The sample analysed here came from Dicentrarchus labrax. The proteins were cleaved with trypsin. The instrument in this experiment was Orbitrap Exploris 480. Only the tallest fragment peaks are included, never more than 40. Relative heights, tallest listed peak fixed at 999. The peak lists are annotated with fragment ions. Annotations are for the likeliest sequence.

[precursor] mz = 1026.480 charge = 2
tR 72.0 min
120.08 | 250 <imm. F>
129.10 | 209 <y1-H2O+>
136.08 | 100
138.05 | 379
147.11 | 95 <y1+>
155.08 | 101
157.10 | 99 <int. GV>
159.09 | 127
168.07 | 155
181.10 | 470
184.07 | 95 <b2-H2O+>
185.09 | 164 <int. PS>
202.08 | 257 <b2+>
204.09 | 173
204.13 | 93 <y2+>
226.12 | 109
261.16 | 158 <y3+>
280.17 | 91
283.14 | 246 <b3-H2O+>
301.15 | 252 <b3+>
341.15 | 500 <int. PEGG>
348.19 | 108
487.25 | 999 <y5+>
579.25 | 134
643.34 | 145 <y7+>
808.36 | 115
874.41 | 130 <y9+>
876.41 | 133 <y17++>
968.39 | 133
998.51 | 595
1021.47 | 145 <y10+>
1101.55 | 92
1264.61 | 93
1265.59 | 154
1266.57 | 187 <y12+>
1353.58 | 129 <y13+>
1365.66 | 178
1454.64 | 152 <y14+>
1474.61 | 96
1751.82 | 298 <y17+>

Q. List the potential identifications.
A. NSVPSLTSNMFC[Carbamidomethyl]AGVPEGGK
How sure: firm

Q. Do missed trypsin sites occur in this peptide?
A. The peptide contains none.

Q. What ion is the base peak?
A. That's y5+ at m/z 487.25, in other words the last 5 residues (PEGGK), charge 1+.

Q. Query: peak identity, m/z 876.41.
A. Ion y17++ is the peak at m/z 876.41: the last 17 residues (PSLTSNMFCAGVPEGGK), charge 2+.

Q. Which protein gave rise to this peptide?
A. Vitamin K-dependent protein C (A0A8C4GQZ9), residues 960 to 979 (other genes whose proteins hold it: 4).